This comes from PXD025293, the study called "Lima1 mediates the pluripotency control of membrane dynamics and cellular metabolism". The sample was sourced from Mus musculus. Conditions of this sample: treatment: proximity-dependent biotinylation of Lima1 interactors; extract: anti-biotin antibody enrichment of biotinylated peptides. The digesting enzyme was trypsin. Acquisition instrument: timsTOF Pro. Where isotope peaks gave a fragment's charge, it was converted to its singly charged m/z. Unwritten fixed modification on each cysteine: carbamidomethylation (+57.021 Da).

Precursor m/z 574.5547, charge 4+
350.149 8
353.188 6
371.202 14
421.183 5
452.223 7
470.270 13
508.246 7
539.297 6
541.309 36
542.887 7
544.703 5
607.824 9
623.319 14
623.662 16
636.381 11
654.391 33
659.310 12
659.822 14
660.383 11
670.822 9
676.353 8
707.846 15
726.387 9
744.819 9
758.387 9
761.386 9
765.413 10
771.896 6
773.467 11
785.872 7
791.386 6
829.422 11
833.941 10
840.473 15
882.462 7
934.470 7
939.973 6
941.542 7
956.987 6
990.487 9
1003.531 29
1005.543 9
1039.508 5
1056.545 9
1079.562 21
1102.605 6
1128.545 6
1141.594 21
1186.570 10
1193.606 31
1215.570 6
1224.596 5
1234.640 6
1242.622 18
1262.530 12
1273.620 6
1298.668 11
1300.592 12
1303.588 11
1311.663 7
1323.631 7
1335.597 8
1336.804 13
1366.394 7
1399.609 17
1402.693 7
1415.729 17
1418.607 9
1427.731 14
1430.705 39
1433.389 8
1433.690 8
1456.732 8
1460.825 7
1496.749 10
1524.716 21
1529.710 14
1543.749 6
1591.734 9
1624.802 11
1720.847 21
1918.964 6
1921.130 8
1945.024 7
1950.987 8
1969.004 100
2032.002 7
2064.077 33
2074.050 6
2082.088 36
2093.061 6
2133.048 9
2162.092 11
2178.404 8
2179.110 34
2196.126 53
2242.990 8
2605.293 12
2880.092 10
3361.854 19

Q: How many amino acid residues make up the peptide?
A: The peptide has 19 residues.

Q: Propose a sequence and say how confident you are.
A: VNLTSNHLLYHYWIAVSHK (confident, 99%)

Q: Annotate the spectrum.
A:
| m/z | ion |
|---|---|
| 353.188 | y3-18 |
| 371.202 | y3 |
| 452.223 | SNHL internal |
| 470.270 | y4 |
| 541.309 | y5 |
| 623.319 | y15^3+ |
| 636.381 | y6-18 |
| 654.391 | y6 |
| 765.413 | y12^2+ |
| 833.941 | y13^2+ |
| 840.473 | y7 |
| 882.462 | y14-17^2+ |
| 934.470 | y15^2+ |
| 1003.531 | y8 |
| 1624.802 | b13-17 |
| 1950.987 | y16-18 |
| 1969.004 | y16 |
| 2064.077 | y17-18 |
| 2082.088 | y17 |
| 2179.110 | y18-17 |
| 2196.126 | y18 |